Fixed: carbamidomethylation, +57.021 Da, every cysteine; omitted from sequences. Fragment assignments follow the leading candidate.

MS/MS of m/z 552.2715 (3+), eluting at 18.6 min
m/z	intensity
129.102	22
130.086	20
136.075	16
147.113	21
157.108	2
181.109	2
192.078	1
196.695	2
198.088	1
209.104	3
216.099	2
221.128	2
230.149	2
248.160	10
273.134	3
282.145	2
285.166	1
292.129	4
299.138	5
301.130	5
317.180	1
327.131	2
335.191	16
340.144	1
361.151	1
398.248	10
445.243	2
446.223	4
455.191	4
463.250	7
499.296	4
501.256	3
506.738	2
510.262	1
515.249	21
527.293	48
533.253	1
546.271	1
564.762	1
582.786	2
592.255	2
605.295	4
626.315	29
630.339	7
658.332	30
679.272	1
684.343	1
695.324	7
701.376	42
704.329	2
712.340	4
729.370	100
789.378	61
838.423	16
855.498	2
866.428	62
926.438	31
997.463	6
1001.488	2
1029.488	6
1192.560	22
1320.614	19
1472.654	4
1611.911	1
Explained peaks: 129.102 = y1-H2O, 130.086 = y1-NH3, 136.075 = imm(Y), 147.113 = y1, 181.109 = int(AH-CO), 198.088 = int(QS-H2O), 209.104 = int(AH), 216.099 = int(QS), 230.149 = y2-H2O, 248.160 = y2, 273.134 = int(HY-CO), 285.166 = b3, 292.129 = int(YQ), 299.138 = int(YY-CO), 301.130 = int(HY), 317.180 = y3-H2O, 327.131 = int(YY), 335.191 = y3, 340.144 = int(MAH), 398.248 = b4, 445.243 = y4-H2O, 446.223 = y4-NH3, 455.191 = int(YYQ), 463.250 = y4, 499.296 = a5, 506.738 = b9-NH3^2, 510.262 = b5-NH3, 515.249 = b9^2, 527.293 = b5, 546.271 = prec-H2O^3, 564.762 = y9^2, 626.315 = y5, 630.339 = a6, 658.332 = b6, 695.324 = b12-H2O^2, 701.376 = a7, 704.329 = b12^2, 712.340 = b7-NH3, 729.370 = b7, 789.378 = y6, 866.428 = b8, 926.438 = y7, 997.463 = y8, 1029.488 = b9, 1192.560 = b10, 1320.614 = b11
Candidate: RAGLEMAHYYQSTK 99%
Modified residues: none
Molecular formula: C72H111N21O22S
Monoisotopic mass: 1653.7933 Da
Explained intensity: 93%
From protein: Glucosamine 6-phosphate N-acetyltransferase (SMACR_06815, A0A8S8ZI87)
Protein's organism: Sordaria macrospora
Observed mass: 1653.793 Da
Order taken from the database: R1-G3

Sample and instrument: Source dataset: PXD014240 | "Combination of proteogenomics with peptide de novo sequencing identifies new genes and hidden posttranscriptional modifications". The analysed material came from Sordaria macrospora. Experimental condition: strain: R19027 (wild type); genotype: wild type; genome: PRJNA391581; material: mycelium; time: 7 days; medium: BMM liquid medium; method: trypsin digestion, pH 8. The digesting enzyme was trypsin.